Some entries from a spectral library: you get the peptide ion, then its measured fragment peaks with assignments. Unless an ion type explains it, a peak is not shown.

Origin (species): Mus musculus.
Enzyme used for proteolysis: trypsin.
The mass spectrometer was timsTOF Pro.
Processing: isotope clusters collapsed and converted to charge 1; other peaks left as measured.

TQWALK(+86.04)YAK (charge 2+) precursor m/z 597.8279
230.1145 3 b2
381.2182 2 y3
398.1822 2 b3-H2O
483.2755 4 y7 2+
585.3412 2 int(WALK(+86.04))
588.8131 6 prec-H2O 2+
589.3204 9 prec-NH3 2+
595.3436 12 y4
708.4251 14 y5
779.4637 34 y6
814.4355 1 b6
965.5435 100 y7
1048.5533 1 b8
1093.6154 7 y8
Probability: 90%